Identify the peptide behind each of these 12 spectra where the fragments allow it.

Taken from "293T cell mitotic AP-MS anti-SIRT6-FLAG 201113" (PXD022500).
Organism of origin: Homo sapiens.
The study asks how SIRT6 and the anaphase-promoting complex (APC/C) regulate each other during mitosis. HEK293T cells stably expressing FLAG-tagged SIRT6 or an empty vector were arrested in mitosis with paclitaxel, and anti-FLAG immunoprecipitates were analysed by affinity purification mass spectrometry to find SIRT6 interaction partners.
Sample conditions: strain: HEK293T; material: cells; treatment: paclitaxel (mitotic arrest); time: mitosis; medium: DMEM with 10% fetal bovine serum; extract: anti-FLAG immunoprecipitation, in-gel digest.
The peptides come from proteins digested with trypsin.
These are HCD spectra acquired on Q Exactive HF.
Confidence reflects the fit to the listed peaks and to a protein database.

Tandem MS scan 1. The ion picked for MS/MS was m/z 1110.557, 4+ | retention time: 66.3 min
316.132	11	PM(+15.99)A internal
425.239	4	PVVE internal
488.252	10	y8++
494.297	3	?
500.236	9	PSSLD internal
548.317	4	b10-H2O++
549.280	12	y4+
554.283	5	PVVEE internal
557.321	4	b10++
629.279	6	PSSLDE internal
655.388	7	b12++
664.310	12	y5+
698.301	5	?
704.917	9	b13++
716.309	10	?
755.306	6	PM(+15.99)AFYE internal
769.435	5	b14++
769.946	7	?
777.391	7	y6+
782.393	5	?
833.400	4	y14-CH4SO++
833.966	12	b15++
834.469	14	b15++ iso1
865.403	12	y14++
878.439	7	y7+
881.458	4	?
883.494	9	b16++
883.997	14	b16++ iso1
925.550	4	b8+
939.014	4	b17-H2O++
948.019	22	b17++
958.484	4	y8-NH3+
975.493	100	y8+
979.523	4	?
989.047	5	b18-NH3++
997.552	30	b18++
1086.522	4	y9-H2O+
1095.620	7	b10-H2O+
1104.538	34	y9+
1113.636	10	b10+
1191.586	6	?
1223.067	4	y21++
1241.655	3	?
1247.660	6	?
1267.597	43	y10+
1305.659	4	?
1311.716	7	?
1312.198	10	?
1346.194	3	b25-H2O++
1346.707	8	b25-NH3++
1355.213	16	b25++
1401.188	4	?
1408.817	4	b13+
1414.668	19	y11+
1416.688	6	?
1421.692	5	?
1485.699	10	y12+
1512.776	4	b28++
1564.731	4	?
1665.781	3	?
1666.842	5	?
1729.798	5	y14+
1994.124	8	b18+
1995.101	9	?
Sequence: KPRPVSLFSTPVVEEVEVPSSLDESPM(+15.99)AFYEPTLDC(+57.02)TLR as its M+1 isotope
ID confidence: fairly high, 90%
Alternatives: KPRPVSLFSTPVVEEVEVPSSLDESP(+15.99)MAFYEPTLDC(+57.02)TLR as its M+1 isotope (very low, 5%)
Backbone bonds with an ion: 19 of 38; Observed mass: 4438.199 Da (M+1 peak)

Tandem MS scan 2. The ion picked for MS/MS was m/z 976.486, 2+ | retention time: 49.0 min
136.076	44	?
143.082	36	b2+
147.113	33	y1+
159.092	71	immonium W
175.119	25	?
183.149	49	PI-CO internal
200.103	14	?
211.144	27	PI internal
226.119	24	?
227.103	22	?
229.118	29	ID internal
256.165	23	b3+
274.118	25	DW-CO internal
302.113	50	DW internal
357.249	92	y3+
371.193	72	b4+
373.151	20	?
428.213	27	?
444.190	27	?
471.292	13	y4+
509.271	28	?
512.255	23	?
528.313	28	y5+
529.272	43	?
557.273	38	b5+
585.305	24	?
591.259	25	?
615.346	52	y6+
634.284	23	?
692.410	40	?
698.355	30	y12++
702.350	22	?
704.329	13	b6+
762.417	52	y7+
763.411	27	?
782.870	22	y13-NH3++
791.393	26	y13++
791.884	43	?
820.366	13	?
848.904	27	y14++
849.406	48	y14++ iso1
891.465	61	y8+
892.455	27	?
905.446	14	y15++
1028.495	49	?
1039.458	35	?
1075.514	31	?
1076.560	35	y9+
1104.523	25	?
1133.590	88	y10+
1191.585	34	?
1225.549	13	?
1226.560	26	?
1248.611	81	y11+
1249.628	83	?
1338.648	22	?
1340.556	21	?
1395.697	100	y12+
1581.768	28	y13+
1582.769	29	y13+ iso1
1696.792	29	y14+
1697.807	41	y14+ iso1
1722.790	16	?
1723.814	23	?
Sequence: AAIDWFDGK(+57.02)EFSGNPIK
ID confidence: fairly high, 85%
Alternatives: none found
Backbone bonds with an ion: 14 of 16; Observed mass: 1950.957 Da

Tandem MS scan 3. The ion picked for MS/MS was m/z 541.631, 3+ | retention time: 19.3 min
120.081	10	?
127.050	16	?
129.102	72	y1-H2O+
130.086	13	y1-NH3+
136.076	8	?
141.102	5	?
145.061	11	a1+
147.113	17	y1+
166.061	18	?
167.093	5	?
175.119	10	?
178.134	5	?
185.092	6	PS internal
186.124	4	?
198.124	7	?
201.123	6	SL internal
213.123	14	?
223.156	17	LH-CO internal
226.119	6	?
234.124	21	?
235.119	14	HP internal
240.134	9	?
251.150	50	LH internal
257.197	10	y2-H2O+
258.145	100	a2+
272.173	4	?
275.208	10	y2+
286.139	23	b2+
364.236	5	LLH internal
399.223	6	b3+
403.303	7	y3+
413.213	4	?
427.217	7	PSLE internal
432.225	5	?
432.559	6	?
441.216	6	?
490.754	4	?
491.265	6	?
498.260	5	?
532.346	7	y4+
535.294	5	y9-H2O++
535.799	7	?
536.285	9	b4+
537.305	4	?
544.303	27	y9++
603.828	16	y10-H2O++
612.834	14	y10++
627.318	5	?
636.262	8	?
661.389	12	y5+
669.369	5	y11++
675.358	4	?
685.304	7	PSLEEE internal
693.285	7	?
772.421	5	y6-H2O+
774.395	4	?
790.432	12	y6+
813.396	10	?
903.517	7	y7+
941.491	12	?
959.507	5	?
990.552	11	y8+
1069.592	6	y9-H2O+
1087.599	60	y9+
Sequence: (+57.02)-DLLHPSLEEEKKK
ID confidence: low, 60%
Alternatives: D(+57.02)LLHPSLEEEKKK (very low, 15%)
Observed mass: 1621.871 Da

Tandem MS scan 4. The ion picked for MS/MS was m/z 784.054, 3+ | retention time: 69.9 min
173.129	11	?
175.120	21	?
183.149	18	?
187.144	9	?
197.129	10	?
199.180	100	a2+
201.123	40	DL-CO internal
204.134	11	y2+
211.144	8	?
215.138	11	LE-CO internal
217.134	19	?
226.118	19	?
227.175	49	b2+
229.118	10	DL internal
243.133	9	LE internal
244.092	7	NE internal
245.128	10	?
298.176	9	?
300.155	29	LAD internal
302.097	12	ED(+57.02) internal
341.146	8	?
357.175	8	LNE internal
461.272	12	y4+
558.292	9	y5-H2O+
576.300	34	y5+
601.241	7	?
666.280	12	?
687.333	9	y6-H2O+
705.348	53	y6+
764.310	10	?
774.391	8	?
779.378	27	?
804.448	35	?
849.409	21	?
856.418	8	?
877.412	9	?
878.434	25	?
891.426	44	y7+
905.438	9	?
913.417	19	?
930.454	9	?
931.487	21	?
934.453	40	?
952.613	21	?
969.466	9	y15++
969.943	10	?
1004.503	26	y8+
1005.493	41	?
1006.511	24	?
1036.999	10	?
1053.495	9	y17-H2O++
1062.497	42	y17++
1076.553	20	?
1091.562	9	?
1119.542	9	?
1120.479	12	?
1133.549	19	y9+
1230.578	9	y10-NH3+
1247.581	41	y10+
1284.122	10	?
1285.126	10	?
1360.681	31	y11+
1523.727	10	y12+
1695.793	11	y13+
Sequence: ILADLED(+57.02)YLNELWEDKEGK
ID confidence: medium, 70%
Alternatives: ILADLE(+57.02)DYLNELWEDKEGK (very low, 15%)
Observed mass: 2349.140 Da

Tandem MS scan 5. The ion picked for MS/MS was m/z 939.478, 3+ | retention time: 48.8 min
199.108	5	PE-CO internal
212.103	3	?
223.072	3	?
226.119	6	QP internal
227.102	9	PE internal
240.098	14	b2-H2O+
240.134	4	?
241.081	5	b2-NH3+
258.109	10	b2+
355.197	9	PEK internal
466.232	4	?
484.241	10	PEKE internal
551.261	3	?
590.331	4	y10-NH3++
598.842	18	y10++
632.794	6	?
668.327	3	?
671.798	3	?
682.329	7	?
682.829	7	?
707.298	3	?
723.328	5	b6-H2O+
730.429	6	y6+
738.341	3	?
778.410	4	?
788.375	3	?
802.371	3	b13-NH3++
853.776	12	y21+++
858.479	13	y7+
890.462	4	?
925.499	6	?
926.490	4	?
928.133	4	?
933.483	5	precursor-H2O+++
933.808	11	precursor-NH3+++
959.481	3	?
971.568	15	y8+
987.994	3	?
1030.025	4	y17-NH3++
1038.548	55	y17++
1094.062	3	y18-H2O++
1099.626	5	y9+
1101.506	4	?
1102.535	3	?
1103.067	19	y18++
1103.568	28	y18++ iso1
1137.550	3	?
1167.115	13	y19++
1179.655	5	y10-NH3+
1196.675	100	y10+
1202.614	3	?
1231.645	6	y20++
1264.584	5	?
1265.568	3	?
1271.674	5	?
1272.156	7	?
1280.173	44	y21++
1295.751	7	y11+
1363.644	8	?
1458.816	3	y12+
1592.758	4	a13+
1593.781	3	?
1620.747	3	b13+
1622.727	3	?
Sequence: EQPEKEPELQQYVPQLQNNTILR, carrying a sodium ion in place of a proton (+21.982 Da) at an undetermined site
ID confidence: fairly high, 90%
Alternatives: none found
Observed mass: 2815.412 Da

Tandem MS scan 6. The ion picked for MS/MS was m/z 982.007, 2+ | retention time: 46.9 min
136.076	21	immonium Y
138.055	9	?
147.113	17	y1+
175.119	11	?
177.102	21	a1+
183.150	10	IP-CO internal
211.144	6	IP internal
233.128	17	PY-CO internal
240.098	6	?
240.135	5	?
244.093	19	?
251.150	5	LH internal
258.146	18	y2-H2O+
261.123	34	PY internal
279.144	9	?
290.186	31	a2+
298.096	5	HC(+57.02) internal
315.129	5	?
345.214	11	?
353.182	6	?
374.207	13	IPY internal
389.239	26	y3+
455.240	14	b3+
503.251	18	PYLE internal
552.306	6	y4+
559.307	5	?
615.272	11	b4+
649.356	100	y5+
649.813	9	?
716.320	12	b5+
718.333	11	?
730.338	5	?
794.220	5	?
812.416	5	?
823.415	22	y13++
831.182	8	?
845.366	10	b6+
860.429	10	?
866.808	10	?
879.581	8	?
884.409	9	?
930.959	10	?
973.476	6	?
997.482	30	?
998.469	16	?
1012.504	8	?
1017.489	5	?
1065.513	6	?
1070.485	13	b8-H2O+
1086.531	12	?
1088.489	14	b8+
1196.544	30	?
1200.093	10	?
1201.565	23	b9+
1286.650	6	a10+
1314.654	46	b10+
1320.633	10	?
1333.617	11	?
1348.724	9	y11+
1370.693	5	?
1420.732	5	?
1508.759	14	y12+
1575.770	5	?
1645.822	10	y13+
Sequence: (+57.02)-FLHC(+57.02)TEKDLIPYLEK
ID confidence: medium, 70%
Alternatives: none found
Observed mass: 1961.999 Da

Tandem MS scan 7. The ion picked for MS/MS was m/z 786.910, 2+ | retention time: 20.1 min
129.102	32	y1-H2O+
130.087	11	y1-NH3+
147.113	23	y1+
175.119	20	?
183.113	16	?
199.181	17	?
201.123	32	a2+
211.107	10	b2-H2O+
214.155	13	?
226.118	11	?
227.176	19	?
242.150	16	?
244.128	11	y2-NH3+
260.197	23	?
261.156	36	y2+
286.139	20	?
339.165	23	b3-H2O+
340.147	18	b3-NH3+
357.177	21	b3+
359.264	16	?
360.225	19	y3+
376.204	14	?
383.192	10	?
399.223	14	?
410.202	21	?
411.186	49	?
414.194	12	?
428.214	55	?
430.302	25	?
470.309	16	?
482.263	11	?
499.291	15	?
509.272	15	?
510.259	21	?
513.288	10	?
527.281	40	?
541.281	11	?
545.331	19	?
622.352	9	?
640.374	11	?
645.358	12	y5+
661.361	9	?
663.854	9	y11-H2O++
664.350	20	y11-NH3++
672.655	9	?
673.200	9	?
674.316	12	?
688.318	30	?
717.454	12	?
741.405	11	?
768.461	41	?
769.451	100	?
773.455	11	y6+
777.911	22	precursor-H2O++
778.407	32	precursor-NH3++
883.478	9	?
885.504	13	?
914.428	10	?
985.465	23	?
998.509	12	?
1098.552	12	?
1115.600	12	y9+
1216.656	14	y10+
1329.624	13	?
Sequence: EVQTNDLKE(+57.02)VVNK
ID confidence: very low, 35%
Alternatives: none found
Observed mass: 1571.805 Da

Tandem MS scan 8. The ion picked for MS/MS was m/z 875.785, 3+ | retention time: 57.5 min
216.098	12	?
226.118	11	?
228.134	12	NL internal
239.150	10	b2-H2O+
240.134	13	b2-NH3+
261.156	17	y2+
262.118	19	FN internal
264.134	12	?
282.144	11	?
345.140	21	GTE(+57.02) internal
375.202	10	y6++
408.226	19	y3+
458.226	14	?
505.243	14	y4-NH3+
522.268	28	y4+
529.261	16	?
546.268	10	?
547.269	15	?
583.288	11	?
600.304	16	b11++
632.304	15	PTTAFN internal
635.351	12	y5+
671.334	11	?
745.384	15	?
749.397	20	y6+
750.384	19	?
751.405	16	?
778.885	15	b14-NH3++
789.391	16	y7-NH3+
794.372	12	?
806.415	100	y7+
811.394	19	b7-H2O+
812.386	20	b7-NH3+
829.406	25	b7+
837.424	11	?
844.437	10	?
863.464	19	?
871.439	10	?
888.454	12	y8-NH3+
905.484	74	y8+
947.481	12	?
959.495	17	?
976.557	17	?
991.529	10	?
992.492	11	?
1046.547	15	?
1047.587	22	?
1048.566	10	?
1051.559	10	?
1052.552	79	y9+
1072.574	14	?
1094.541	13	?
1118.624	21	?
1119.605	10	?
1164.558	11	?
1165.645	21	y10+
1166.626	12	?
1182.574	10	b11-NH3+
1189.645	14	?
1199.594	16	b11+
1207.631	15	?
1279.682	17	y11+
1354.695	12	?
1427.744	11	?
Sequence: QKVEGTE(+57.02)PTTAFNLFVGNLNFNK
ID confidence: very low, 30%
Alternatives: QKVE(+57.02)GTEPTTAFNLFVGNLNFNK (very low, 30%); (+57.02)-QKVEGTEPTTAFNLFVGNLNFNK (very low, 5%)
Observed mass: 2624.333 Da

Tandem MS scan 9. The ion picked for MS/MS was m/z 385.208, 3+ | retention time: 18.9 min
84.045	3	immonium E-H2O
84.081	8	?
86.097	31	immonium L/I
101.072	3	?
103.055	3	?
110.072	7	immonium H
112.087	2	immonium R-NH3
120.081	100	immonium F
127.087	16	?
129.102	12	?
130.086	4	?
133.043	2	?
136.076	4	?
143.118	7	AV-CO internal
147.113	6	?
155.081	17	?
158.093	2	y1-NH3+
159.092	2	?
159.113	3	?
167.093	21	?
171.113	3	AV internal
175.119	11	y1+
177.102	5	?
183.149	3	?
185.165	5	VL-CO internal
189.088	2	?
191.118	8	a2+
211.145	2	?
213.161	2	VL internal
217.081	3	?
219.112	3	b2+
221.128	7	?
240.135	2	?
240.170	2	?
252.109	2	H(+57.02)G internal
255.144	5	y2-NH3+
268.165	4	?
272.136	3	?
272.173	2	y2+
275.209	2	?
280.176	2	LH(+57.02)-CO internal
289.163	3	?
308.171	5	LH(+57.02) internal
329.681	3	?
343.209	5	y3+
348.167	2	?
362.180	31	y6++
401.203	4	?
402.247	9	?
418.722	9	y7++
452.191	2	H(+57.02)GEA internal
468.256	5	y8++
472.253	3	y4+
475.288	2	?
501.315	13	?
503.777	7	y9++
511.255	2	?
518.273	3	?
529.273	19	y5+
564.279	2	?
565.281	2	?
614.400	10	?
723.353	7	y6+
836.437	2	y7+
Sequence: FAVLH(+57.02)GEAPR
ID confidence: medium, 75%
Alternatives: none found
Observed mass: 1152.602 Da

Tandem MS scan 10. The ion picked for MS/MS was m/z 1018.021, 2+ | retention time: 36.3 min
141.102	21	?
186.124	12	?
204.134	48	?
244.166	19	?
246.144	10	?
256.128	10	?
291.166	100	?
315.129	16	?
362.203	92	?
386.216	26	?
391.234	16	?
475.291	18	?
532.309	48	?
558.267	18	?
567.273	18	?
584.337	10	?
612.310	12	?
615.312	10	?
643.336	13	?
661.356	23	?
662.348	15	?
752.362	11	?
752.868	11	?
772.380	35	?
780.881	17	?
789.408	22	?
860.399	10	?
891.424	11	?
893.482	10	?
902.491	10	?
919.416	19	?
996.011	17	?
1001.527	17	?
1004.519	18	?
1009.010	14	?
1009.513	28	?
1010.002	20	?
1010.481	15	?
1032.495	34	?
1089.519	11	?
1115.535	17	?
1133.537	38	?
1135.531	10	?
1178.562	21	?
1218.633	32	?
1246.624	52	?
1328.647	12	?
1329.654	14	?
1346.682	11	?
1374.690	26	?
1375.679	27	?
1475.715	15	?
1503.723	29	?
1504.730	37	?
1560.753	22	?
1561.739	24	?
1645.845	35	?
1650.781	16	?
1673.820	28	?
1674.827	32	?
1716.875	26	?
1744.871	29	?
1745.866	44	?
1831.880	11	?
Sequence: none found
Observed mass: 2034.027 Da

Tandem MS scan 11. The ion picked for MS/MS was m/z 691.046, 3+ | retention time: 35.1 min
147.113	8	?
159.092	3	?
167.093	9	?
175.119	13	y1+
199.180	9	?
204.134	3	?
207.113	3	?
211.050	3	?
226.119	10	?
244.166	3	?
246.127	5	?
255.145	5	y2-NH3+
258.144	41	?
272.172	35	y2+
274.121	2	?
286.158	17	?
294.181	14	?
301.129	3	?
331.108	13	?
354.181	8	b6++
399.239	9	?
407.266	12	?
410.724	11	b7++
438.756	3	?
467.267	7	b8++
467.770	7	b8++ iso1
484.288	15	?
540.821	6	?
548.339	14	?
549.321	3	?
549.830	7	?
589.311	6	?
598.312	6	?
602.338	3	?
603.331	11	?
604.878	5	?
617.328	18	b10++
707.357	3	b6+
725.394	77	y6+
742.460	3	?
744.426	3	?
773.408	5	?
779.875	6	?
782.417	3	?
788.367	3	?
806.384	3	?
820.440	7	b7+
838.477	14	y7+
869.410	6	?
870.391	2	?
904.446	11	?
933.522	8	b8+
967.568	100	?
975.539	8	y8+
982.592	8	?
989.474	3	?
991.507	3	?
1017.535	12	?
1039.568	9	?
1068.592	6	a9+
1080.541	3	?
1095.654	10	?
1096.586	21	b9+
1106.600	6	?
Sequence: ARDH(+57.02)GLLIYHIPQVEPR
ID confidence: low, 45%
Alternatives: ARD(+57.02)HGLLIYHIPQVEPR (very low, 15%)
Observed mass: 2070.116 Da

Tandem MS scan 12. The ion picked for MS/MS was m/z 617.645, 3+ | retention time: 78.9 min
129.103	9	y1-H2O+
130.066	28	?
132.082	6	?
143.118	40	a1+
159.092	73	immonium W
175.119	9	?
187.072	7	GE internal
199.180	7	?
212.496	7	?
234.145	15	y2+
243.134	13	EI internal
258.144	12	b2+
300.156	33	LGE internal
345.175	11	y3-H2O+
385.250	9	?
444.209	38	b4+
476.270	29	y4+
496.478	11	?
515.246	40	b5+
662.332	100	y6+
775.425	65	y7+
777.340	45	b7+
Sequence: (+57.02)-LSGEAFDWLLGEIESK
ID confidence: medium, 75%
Alternatives: none found
Observed mass: 1849.913 Da